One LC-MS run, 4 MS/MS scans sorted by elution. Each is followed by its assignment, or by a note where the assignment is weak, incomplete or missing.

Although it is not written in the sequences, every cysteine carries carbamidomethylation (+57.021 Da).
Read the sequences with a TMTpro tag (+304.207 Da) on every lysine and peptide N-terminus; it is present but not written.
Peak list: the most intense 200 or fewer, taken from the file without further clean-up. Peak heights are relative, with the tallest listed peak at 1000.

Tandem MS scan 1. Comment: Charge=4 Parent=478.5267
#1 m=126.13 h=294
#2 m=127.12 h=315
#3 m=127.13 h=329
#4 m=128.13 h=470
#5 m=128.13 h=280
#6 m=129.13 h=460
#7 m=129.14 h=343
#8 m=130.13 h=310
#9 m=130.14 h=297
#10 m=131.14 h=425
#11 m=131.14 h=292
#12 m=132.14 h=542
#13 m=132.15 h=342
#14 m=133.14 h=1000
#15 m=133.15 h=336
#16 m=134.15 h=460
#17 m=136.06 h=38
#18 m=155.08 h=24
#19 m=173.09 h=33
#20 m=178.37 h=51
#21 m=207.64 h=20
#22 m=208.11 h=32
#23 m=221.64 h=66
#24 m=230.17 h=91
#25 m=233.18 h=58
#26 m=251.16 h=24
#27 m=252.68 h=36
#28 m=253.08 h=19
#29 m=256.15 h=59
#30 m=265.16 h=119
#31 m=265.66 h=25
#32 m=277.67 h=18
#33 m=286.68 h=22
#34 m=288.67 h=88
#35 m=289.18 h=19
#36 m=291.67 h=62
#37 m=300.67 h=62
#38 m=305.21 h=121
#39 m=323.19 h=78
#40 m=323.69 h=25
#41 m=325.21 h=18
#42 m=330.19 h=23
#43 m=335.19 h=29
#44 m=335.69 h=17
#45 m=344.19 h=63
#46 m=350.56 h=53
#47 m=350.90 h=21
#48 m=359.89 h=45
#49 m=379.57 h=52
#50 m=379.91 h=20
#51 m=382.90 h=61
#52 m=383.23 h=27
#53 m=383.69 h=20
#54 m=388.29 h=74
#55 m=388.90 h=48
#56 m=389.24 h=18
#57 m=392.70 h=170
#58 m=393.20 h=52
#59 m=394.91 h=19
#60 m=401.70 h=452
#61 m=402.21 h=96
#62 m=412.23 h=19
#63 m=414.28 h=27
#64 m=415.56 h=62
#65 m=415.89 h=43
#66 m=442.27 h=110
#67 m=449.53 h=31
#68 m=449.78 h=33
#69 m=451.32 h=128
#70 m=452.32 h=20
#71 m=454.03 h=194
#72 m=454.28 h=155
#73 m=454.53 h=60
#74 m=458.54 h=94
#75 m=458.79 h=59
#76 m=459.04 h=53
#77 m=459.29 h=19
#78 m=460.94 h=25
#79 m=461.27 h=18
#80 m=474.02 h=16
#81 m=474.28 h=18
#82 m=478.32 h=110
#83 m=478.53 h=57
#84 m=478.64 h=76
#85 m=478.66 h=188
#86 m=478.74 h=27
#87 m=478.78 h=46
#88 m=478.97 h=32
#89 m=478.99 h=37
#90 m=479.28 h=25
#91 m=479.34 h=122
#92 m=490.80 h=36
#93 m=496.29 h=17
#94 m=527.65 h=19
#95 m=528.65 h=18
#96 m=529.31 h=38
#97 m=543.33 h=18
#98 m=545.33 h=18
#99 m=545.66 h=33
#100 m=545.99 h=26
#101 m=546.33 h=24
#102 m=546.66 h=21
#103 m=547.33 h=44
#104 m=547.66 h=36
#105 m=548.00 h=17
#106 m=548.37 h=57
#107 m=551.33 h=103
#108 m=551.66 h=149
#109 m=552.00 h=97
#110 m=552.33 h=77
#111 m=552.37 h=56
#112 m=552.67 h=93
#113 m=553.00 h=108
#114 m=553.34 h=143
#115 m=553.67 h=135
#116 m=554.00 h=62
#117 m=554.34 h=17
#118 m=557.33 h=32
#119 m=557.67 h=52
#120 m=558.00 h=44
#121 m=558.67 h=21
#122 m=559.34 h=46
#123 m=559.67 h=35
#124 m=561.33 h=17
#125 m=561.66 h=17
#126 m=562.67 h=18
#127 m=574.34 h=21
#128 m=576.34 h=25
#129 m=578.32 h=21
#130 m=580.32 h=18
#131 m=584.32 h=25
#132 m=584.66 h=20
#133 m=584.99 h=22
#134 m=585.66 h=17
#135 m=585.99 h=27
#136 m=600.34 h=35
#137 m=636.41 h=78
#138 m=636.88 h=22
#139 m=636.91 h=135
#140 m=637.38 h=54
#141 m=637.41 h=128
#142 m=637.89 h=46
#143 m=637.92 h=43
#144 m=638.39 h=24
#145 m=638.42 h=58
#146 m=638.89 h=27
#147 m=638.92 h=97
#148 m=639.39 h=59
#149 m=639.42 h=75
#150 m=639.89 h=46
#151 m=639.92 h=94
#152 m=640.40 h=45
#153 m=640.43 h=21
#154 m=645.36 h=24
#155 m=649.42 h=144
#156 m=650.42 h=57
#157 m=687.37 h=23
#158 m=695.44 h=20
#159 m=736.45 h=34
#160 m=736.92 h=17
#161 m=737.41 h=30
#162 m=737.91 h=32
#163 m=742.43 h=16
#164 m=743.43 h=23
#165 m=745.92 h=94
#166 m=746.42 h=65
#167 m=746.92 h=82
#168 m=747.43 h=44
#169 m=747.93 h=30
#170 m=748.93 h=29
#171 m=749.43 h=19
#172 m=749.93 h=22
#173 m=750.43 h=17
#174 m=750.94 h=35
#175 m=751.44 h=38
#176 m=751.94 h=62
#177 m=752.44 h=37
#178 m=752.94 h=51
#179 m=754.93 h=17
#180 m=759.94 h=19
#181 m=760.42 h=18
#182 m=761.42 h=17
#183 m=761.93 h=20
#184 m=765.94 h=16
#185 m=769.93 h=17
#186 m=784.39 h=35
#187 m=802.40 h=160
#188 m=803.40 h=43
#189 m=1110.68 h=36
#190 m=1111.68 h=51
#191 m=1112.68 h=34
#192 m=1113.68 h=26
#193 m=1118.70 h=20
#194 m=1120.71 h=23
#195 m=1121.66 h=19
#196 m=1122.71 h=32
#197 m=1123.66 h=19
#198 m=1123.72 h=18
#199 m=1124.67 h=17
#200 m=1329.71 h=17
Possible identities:
* RDS[+79.9663]KSPTK (90%)
Marked peaks: 126.13 -> reporter ion; 127.12 -> reporter ion; 127.13 -> reporter ion; 128.13 -> reporter ion; 128.13 -> reporter ion; 129.13 -> reporter ion; 129.14 -> reporter ion; 130.13 -> reporter ion; 130.14 -> reporter ion; 131.14 -> reporter ion; 131.14 -> reporter ion; 132.14 -> reporter ion; 132.15 -> reporter ion; 133.14 -> reporter ion; 133.15 -> reporter ion; 134.15 -> reporter ion; 288.67 -> b2^2+; 289.18 -> b2^2+ M+1; 305.21 -> whole tag; 323.19 -> b3-H3PO4^2+; 323.69 -> b3-H3PO4^2+ M+1; 325.21 -> y3^2+; 451.32 -> y1; 452.32 -> y1 M+1; 454.03 -> p-H3PO4^4+; 454.28 -> p-H3PO4^4+ M+1; 454.53 -> p-H3PO4^4+ M+2; 474.02 -> p-H2O^4+; 474.28 -> p-NH3^4+; 478.53 -> p^4+; 552.37 -> y2; 576.34 -> b2; 645.36 -> b3-H3PO4; 649.42 -> y3; 650.42 -> y3 M+1; 736.45 -> y4

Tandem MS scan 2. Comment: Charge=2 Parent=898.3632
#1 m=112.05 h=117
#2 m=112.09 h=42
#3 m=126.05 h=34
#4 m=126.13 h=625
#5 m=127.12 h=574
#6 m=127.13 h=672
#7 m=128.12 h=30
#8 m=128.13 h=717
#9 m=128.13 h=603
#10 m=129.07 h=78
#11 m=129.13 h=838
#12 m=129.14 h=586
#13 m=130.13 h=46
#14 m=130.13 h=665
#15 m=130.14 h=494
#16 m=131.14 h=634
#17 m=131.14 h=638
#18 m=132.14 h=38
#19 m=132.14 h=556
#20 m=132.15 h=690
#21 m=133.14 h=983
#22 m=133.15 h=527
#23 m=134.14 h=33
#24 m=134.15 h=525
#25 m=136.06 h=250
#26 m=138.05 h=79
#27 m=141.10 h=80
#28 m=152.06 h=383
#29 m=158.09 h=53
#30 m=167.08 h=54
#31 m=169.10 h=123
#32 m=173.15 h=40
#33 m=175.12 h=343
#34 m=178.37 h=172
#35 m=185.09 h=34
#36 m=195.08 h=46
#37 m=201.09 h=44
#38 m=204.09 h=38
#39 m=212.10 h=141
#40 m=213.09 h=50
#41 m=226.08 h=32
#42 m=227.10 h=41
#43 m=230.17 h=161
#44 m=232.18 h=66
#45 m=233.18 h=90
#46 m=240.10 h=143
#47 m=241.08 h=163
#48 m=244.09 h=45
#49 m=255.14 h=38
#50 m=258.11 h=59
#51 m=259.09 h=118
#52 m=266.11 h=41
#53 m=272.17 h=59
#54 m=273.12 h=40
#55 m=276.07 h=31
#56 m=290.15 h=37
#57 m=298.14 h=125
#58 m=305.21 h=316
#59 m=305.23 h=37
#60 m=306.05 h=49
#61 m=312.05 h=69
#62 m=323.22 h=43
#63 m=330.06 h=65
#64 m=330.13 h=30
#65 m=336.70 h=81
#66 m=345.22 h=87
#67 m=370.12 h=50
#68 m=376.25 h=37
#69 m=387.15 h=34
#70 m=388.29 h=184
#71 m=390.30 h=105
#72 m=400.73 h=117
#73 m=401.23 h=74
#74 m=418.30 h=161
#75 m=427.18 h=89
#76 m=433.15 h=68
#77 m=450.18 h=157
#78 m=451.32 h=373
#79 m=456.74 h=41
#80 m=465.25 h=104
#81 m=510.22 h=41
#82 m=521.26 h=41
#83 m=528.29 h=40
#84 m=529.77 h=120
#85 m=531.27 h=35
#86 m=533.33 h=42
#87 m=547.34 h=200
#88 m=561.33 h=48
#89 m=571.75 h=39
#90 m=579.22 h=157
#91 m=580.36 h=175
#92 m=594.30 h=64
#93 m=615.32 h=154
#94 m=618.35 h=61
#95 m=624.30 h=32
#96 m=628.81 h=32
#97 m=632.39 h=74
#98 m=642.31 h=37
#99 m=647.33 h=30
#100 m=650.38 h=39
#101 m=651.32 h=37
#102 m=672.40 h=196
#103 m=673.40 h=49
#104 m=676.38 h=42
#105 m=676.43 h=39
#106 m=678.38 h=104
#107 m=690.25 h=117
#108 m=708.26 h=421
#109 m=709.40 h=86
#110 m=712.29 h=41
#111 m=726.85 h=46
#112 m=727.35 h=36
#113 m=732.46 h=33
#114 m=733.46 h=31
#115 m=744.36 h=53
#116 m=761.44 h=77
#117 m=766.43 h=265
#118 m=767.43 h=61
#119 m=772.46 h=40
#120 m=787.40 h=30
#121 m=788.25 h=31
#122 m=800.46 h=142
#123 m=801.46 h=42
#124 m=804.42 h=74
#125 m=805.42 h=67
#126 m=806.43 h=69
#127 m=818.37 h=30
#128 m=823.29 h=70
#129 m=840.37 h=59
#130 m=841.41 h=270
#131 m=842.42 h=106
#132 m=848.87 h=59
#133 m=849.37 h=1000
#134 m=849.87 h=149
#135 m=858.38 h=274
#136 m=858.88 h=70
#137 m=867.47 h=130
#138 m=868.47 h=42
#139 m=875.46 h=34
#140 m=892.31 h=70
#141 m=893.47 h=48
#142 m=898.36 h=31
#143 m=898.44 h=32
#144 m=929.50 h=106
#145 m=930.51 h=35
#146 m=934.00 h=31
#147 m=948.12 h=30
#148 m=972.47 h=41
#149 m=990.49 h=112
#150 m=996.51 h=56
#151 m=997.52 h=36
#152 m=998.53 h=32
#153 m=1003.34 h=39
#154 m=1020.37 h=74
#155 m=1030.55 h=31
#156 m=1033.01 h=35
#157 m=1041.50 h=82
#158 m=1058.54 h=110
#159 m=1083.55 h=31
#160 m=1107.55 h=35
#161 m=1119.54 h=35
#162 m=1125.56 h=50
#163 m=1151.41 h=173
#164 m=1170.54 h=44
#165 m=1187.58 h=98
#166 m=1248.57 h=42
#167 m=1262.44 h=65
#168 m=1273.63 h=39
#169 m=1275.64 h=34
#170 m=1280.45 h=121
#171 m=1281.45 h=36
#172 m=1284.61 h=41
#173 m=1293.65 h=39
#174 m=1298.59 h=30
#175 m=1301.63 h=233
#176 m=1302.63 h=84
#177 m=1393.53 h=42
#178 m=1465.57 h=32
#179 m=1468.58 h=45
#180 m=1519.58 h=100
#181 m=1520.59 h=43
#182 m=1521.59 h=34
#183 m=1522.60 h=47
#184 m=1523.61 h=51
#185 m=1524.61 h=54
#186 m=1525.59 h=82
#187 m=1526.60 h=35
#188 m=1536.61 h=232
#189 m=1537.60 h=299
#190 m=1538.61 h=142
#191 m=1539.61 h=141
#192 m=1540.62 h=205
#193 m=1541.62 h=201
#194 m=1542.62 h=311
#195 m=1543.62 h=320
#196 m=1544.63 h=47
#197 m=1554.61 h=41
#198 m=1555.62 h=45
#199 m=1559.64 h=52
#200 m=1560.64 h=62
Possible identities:
* LEMQS[+79.9663]DEECDR (99%)
Marked peaks: 112.09 -> Imm-R-NH3; 126.13 -> reporter ion; 127.12 -> reporter ion; 127.13 -> reporter ion; 128.12 -> reporter ion; 128.13 -> reporter ion; 128.13 -> reporter ion; 129.13 -> reporter ion; 129.14 -> reporter ion; 130.13 -> reporter ion; 130.13 -> reporter ion; 130.14 -> reporter ion; 131.14 -> reporter ion; 131.14 -> reporter ion; 132.14 -> reporter ion; 132.14 -> reporter ion; 132.15 -> reporter ion; 133.14 -> reporter ion; 133.15 -> reporter ion; 134.14 -> reporter ion; 134.15 -> reporter ion; 158.09 -> y1-NH3; 175.12 -> y1; 273.12 -> y2-NH3; 290.15 -> y2; 305.21 -> whole tag; 390.30 -> a1; 418.30 -> b1; 433.15 -> y3-NH3; 450.18 -> y3; 547.34 -> b2; 579.22 -> y4; 650.38 -> a3; 678.38 -> b3; 690.25 -> y5-H2O; 708.26 -> y5; 806.43 -> b4; 823.29 -> y6; 849.37 -> p-H3PO4^2+; 849.87 -> p-H3PO4^2+ M+1; 875.46 -> b5-H3PO4; 892.31 -> y7-H3PO4; 898.36 -> p^2+; 990.49 -> b6-H3PO4; 1020.37 -> y8-H3PO4; 1119.54 -> b7-H3PO4; 1151.41 -> y9-H3PO4; 1248.57 -> b8-H3PO4; 1280.45 -> y10-H3PO4; 1281.45 -> y10-H3PO4 M+1

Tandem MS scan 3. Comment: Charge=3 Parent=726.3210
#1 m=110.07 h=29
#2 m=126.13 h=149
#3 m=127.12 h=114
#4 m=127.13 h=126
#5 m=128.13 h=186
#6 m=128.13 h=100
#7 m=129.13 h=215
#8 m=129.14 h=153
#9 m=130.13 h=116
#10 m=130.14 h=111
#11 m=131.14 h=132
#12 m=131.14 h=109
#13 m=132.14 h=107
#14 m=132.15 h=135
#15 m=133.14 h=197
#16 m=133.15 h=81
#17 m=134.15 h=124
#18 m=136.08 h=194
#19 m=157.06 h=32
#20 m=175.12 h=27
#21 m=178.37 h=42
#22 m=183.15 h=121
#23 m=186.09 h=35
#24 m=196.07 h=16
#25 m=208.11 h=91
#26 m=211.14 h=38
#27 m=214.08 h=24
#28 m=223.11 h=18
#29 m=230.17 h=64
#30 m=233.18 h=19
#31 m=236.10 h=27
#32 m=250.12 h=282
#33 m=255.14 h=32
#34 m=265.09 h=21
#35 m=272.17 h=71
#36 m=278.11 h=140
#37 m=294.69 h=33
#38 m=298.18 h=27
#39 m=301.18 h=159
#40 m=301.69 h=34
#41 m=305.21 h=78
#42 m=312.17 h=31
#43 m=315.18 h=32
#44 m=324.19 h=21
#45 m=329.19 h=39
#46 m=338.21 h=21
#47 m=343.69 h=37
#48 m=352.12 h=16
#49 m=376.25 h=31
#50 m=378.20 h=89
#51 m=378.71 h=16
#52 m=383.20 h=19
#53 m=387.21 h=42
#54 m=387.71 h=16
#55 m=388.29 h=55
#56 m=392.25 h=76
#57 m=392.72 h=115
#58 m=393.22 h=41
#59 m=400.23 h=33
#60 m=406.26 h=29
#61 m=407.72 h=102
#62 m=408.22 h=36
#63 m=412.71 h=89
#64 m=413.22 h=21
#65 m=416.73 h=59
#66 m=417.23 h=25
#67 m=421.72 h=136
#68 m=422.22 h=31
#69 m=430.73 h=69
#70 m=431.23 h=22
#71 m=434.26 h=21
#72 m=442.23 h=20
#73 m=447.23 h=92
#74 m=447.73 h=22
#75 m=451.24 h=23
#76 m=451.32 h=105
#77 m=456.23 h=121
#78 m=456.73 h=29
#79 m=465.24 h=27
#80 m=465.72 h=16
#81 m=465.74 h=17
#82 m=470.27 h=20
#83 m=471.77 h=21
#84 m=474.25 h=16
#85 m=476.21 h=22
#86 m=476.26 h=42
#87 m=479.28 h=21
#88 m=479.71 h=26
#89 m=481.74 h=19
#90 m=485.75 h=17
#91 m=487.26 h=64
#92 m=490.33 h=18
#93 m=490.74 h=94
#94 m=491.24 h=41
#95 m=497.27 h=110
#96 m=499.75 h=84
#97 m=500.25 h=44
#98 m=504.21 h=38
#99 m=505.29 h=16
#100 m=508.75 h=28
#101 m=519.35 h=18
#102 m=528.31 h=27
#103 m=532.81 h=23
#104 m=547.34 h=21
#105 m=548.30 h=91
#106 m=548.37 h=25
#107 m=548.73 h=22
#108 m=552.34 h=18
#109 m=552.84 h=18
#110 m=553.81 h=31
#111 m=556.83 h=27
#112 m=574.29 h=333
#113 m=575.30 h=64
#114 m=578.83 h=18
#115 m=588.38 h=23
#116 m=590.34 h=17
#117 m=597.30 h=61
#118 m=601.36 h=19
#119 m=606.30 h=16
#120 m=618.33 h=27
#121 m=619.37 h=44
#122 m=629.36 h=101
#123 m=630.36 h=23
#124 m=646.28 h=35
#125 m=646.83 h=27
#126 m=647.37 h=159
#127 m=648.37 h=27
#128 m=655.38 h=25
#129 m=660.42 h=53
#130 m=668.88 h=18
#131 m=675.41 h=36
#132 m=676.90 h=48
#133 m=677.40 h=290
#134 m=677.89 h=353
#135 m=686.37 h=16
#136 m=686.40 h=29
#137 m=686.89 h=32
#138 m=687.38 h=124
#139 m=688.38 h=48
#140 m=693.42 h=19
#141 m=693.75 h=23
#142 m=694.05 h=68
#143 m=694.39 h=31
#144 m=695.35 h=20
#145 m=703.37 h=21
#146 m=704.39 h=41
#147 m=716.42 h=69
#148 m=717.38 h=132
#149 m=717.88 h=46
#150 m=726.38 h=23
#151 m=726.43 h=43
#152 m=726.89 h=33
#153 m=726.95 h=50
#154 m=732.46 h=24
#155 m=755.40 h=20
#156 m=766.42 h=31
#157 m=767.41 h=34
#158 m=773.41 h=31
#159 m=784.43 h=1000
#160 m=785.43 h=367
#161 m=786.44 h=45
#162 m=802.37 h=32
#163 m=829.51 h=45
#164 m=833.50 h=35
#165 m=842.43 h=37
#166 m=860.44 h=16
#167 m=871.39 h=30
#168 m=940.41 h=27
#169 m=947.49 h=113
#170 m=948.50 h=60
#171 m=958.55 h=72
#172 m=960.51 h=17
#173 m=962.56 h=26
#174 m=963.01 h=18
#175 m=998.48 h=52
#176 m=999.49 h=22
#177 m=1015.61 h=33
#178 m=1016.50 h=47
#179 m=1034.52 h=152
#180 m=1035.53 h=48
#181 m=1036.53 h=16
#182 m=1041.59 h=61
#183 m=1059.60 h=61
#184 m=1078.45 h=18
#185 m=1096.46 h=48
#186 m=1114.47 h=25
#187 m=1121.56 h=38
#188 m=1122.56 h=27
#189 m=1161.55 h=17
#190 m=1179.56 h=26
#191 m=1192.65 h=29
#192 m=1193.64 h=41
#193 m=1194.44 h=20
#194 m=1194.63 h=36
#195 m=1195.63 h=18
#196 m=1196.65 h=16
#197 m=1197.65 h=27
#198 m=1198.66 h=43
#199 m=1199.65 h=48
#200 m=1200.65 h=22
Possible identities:
* SSS[+79.9663]VGS[+79.9663]SSSYPISSAGPR (40%)
* SS[+79.9663]SVGS[+79.9663]SSSYPISSAGPR (30%)
* SSS[+79.9663]VGSS[+79.9663]SSYPISSAGPR (10%)
* SS[+79.9663]SVGSS[+79.9663]SSYPISSAGPR (10%)
Positional isomers that this scan does not fully resolve.
Marked peaks (top candidate): 126.13 -> reporter ion; 127.12 -> reporter ion; 127.13 -> reporter ion; 128.13 -> reporter ion; 128.13 -> reporter ion; 129.13 -> reporter ion; 129.14 -> reporter ion; 130.13 -> reporter ion; 130.14 -> reporter ion; 131.14 -> reporter ion; 131.14 -> reporter ion; 132.14 -> reporter ion; 132.15 -> reporter ion; 133.14 -> reporter ion; 133.15 -> reporter ion; 134.15 -> reporter ion; 136.08 -> Imm-Y; 175.12 -> y1; 255.14 -> y2-NH3; 272.17 -> y2; 298.18 -> int. PIS; 305.21 -> whole tag; 312.17 -> y3-NH3; 329.19 -> y3; 383.20 -> y4-NH3; 392.25 -> b1; 392.72 -> y8^2+; 393.22 -> y8^2+ M+1; 400.23 -> y4; 474.25 -> y9^2+; 479.28 -> b2; 487.26 -> y5; 548.30 -> b3-H3PO4; 574.29 -> y6; 575.30 -> y6 M+1; 646.28 -> b3; 647.37 -> b4-H3PO4; 648.37 -> b4-H3PO4 M+1; 687.38 -> y7; 688.38 -> y7 M+1; 704.39 -> b5-H3PO4; 766.42 -> y8-H2O; 767.41 -> y8-NH3; 784.43 -> y8; 785.43 -> y8 M+1; 786.44 -> y8 M+2; 802.37 -> b5; 871.39 -> b6-H3PO4; 947.49 -> y9; 948.50 -> y9 M+1; 1034.52 -> y10; 1035.53 -> y10 M+1; 1036.53 -> y10 M+2; 1121.56 -> y11; 1122.56 -> y11 M+1

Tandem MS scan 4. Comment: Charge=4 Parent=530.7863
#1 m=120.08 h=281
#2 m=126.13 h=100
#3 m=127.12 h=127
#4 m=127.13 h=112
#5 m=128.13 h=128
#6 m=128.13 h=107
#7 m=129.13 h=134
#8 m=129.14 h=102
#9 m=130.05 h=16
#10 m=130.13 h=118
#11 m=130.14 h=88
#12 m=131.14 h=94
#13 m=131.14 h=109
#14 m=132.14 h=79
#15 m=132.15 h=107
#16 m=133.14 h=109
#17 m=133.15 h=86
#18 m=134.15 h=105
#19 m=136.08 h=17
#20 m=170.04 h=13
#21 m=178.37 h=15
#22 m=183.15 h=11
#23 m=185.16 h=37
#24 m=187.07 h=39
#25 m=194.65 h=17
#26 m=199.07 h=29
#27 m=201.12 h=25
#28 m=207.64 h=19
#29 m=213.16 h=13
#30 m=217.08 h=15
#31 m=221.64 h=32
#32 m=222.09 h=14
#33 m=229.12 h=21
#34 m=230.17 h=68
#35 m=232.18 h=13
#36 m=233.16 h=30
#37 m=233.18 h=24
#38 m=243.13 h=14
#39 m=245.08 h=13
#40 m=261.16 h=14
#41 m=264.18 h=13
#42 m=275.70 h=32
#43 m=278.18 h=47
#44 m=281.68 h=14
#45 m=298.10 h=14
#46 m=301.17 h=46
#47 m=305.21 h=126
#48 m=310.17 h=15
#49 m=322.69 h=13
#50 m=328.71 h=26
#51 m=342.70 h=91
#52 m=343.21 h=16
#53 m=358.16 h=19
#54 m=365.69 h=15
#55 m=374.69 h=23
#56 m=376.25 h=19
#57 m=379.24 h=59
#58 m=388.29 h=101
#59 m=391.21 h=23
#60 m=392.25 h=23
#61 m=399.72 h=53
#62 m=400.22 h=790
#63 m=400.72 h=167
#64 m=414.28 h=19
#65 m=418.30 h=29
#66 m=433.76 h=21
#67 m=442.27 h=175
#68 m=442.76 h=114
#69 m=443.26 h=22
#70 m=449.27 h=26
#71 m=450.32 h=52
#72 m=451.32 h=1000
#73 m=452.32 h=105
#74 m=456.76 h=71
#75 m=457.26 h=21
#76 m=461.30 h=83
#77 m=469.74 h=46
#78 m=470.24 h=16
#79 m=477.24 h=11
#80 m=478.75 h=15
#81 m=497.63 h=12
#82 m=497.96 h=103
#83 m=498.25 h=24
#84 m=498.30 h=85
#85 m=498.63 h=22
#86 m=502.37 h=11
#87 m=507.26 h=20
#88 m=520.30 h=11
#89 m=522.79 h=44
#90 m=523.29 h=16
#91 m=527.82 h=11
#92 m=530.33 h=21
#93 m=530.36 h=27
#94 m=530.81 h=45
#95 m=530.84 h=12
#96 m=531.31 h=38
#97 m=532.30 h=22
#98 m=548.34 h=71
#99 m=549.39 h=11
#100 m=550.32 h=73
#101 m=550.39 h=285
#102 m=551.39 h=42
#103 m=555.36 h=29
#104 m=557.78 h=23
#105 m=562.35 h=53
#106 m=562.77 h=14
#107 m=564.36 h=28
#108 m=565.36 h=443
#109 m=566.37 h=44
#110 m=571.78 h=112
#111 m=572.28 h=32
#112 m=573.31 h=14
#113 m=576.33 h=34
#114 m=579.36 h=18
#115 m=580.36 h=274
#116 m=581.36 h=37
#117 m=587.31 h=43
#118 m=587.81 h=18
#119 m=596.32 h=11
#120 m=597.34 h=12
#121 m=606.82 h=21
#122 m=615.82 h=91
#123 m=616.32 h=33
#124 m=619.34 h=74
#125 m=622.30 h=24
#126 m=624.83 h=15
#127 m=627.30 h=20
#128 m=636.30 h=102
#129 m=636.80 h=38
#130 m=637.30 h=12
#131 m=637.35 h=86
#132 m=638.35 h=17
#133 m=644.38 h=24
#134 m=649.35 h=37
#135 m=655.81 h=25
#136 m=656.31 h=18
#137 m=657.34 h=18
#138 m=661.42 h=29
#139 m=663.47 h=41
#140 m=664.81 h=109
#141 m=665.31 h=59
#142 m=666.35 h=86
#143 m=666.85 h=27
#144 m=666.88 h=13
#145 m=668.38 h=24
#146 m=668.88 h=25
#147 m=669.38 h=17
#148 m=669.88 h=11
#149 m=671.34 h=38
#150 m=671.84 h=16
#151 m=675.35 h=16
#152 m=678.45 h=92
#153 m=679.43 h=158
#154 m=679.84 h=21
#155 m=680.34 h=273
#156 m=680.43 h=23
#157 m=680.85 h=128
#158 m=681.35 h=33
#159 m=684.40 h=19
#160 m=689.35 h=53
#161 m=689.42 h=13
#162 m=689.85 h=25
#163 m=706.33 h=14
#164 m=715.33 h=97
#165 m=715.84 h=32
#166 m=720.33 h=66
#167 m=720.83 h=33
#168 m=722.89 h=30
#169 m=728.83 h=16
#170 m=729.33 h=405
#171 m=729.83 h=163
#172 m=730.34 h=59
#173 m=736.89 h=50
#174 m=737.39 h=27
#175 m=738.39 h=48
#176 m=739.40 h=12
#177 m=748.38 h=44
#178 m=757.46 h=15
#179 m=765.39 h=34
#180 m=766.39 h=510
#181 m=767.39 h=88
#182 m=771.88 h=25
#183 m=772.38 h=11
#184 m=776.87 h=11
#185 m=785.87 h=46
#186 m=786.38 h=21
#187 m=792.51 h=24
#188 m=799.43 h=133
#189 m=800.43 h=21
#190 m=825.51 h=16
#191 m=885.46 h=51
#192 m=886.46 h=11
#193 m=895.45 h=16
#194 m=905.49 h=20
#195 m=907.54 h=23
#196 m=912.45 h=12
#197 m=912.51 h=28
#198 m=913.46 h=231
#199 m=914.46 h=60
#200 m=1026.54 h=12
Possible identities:
* RNS[+79.9663]LTGEEGELVK (80%)
* RNSLT[+79.9663]GEEGELVK (15%)
Positional isomers that this scan does not fully resolve.
Marked peaks (top candidate): 126.13 -> reporter ion; 127.12 -> reporter ion; 127.13 -> reporter ion; 128.13 -> reporter ion; 128.13 -> reporter ion; 129.13 -> reporter ion; 129.14 -> reporter ion; 130.13 -> reporter ion; 130.14 -> reporter ion; 131.14 -> reporter ion; 131.14 -> reporter ion; 132.14 -> reporter ion; 132.15 -> reporter ion; 133.14 -> reporter ion; 133.15 -> reporter ion; 134.15 -> reporter ion; 275.70 -> y2^2+; 305.21 -> whole tag; 322.69 -> b3-H3PO4^2+; 379.24 -> b4-H3PO4^2+; 451.32 -> y1; 452.32 -> y1 M+1; 469.74 -> b5-H2O^2+; 470.24 -> b5-H2O^2+ M+1; 478.75 -> b5^2+; 498.25 -> b6-H2O^2+; 507.26 -> b6^2+; 522.79 -> b7-H3PO4^2+; 523.29 -> b7-H3PO4^2+ M+1; 550.39 -> y2; 551.39 -> y2 M+1; 562.77 -> b7-H2O^2+; 571.78 -> b7^2+; 572.28 -> b7^2+ M+1; 587.31 -> b8-H3PO4^2+; 587.81 -> b8-H3PO4^2+ M+1; 615.82 -> b9-H3PO4^2+; 616.32 -> b9-H3PO4^2+ M+1; 627.30 -> b8-H2O^2+; 636.30 -> b8^2+; 636.80 -> b8^2+ M+1; 637.30 -> b8^2+ M+2; 644.38 -> b3-H3PO4; 655.81 -> b9-H2O^2+; 656.31 -> b9-H2O^2+ M+1; 663.47 -> y3; 664.81 -> b9^2+; 665.31 -> b9^2+ M+1; 680.34 -> b10-H3PO4^2+; 680.85 -> b10-H3PO4^2+ M+1; 681.35 -> b10-H3PO4^2+ M+2; 720.33 -> b10-H2O^2+; 720.83 -> b10-H2O^2+ M+1; 729.33 -> b10^2+; 729.83 -> b10^2+ M+1; 730.34 -> b10^2+ M+2; 736.89 -> b11-H3PO4^2+; 737.39 -> b11-H3PO4^2+ M+1; 757.46 -> b4-H3PO4; 776.87 -> b11-H2O^2+; 785.87 -> b11^2+; 786.38 -> b11^2+ M+1; 792.51 -> y4
Probable second peptide in the scan: SGTSEFLNK, 3+, precursor 530.97. Ions: 449.27 -> b2; 550.32 -> b3; 565.36 -> y2; 637.35 -> b4; 678.45 -> y3; 766.39 -> b5; 825.51 -> y4; 913.46 -> b6; 1026.54 -> b7

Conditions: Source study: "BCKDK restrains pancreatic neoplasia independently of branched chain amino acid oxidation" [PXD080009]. This one is from Mus musculus. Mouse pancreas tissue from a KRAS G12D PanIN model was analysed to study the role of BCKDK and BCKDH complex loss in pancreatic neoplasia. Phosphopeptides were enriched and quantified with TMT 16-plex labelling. Conditions of this sample: material: pancreas tissue; extract: phosphopeptide enrichment (Fe-NTA). Cleavage enzyme: trypsin. Instrument: Orbitrap Fusion Lumos; fragmentation: HCD.